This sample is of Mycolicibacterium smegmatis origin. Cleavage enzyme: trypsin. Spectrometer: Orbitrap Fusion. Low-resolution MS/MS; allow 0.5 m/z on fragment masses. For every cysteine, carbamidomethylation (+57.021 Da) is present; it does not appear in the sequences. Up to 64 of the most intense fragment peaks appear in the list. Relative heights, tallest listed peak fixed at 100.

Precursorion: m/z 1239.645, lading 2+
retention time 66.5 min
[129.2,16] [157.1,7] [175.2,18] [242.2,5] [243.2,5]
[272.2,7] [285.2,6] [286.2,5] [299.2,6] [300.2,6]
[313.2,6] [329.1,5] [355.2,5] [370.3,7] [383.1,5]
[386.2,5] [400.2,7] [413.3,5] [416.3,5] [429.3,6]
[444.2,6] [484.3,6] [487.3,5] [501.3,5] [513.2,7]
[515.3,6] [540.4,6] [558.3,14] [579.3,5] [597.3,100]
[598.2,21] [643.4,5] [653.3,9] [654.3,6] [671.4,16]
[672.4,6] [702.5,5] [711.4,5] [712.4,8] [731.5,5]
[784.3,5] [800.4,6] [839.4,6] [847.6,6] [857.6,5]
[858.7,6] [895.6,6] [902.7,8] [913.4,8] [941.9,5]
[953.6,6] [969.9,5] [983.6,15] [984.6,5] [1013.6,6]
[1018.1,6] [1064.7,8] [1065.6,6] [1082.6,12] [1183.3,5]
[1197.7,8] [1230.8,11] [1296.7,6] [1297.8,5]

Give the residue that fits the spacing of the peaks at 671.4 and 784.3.
A residue mass of 113.1, that of leucine or isoleucine (L/I), matches the observed gap of 112.9.

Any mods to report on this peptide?
None.

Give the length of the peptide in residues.
The peptide is 24 residues long.

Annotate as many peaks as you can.
y1 (175.2), y3 (413.3), y5 (597.3), y6 (712.4), y8 (953.6), y9 (1082.6), y10 (1197.7), y11 (1296.7), y18++ (983.6), y23++ (1183.3), b3 (242.2), b4 (299.2), b6 (513.2), b8 (671.4), b9 (784.3), b10 (913.4), y5-H2O (579.3), y9-H2O (1064.7), b8-H2O (653.3), a5 (370.3), a8 (643.4), prec-H2O++ (1230.8), y5 13C (598.2), b8 13C (672.4), y11 13C (1297.8)

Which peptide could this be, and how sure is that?
- IAGGVDSAIEIGVVDEKIDPSHTR, confident

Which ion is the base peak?
You are looking at y5 at m/z 597.3, which corresponds to the last 5 residues (PSHTR), charge 1+.

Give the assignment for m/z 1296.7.
The annotation at m/z 1296.7 is y11, which stands for the last 11 residues (VDEKIDPSHTR), charge 1+.

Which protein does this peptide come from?
Propionyl-CoA carboxylase beta chain (MSMEG_4329, A0R0B6), residues 429 to 452.

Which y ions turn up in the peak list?
y1, y3, y5, y6, y8, y9, y10, y11, y18 and y23.